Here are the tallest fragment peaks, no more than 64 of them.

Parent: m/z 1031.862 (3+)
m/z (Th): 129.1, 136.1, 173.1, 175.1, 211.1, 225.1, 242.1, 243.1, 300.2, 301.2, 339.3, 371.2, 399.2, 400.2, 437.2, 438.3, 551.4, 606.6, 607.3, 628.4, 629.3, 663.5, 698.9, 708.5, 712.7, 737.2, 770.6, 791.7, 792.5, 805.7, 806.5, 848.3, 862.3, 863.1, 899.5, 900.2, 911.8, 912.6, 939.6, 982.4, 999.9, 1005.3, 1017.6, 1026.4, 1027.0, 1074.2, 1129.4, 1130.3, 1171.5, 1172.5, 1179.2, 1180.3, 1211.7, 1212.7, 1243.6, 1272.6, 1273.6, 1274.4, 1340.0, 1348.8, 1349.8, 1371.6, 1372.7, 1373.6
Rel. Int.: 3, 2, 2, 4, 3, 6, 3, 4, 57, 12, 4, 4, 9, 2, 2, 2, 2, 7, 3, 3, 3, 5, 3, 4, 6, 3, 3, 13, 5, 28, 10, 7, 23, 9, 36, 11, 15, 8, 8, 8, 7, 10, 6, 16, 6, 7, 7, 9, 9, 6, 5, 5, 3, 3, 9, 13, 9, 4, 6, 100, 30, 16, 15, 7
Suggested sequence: (ac)-SIGVPIKVLHEAEGHIVTCETNTGEVYR
Certainty: 0.90
PTMs: acetylation on the N-terminus
Theoretical neutral mass: 3092.5601 Da
Matched intensity: 42%
Bonds covered: 12 of 27
Protein match: Small nuclear ribonucleoprotein Sm D3 (Snrpd3, P62320)
Protein positions: 2-29
Peak annotations: 136.1 imm. Y; 175.1 y1; 225.1 b2-H2O; 243.1 b2; 300.2 b3; 371.2 a4; 399.2 b4; 400.2 b4 M+1; 437.2 y3; 708.5 b13 2+; 805.7 b15 2+; 862.3 b16 2+; 899.5 y24 3+; 911.8 b17 2+; 939.6 y8; 1171.5 y10; 1172.5 y10 M+1; 1179.2 y21 2+; 1272.6 y11; 1273.6 y11 M+1; 1371.6 y12; 1372.7 y12 M+1

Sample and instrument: The sample under study is from Mus musculus. Conditions of this sample: strain: TX1072 female embryonic stem cell line or derived clone; material: embryonic stem cell nuclear extract; extract: anti-FLAG immunoprecipitation, on-bead digest. Proteins were digested with trypsin. These are HCD spectra acquired on Orbitrap Fusion. The fragment scans are low resolution (about ±0.5 m/z).